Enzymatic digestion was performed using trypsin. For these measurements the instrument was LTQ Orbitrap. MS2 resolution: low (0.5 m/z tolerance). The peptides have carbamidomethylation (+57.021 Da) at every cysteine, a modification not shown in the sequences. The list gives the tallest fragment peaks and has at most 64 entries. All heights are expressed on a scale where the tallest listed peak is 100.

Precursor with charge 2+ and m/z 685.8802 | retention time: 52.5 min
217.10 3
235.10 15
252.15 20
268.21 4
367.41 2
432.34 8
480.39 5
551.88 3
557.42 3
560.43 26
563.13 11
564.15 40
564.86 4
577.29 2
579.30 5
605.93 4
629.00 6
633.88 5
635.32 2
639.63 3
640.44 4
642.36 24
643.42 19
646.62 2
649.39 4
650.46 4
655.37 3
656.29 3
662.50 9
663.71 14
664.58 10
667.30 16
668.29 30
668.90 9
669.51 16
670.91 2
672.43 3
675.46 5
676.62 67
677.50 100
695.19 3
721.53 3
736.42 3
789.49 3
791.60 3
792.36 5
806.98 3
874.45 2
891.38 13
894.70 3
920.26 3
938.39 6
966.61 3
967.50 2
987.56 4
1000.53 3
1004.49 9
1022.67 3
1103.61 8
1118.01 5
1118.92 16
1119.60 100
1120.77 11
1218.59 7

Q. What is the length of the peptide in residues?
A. It has 12 residues.

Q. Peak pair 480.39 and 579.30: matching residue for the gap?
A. A difference of 98.91 is observed; it matches valine (V), residue mass 99.07.

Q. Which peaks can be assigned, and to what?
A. 268.21 is y2; 480.39 is y4; 579.30 is y5; 1022.67 is y9; 1119.60 is y10; 560.43 is y10^2; 629.00 is y11^2; 252.15 is b2; 792.36 is b7; 891.38 is b8; 1004.49 is b9; 1103.61 is b10; 1218.59 is b11; 235.10 is b2-17; 874.45 is b8-17; 987.56 is b9-17; 676.62 is precursor-18^2; 1120.77 is y10 M+1

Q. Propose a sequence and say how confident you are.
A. NHPQMIAVLVDK[+6.0201], very high

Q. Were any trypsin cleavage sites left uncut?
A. It has none.

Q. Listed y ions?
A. y2, y4, y5, y9, y10 and y11.